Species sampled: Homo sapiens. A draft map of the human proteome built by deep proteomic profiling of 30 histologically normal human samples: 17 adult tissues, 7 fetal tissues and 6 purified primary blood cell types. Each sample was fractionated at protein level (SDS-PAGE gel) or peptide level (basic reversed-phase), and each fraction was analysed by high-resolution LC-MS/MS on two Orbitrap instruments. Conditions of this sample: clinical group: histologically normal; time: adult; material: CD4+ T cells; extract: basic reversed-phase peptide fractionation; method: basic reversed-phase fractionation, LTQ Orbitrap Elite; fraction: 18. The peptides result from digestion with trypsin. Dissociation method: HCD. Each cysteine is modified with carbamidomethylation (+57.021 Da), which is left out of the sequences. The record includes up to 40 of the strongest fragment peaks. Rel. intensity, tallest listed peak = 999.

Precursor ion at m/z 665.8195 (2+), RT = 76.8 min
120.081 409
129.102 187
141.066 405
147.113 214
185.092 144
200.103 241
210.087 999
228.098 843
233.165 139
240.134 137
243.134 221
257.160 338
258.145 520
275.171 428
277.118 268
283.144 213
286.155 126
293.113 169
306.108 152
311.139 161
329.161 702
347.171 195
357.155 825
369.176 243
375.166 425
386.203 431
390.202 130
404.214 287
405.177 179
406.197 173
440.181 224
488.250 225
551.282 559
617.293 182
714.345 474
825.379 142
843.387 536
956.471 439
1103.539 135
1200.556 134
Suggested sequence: [Carbamyl]-PSFLEYFEQK
Confidence in the match: very strong
Modifications: carbamylation on the N-terminus; Theoretical neutral mass: 1329.6241 Da; Species: Homo sapiens; Neutral mass: 1329.624 Da
Annotation:
- b2-H2O, 210.087
- b2, 228.098
- b3-H2O, 357.155
- y4, 551.282
- y6, 843.387
- y2-NH3, 258.145
- y5, 714.345
- y7, 956.471
- y3-H2O, 386.203
- y2, 275.171
- b3, 375.166
- Imm-F, 120.081
- b1, 141.066
- y2-H2O, 257.160
- y3, 404.214
- internal FE, 277.118
- a2, 200.103
- b4, 488.250
- internal EYF, 440.181
- internal LE, 243.134
- y1, 147.113
- internal YF-CO, 283.144
- a3, 347.171
- y1-H2O, 129.102
- b5, 617.293
- internal FEQ, 405.177
- internal LEY, 406.197
- internal EY, 293.113
- internal YF, 311.139
- y6-H2O, 825.379
- y8, 1103.539
- internal FLE, 390.202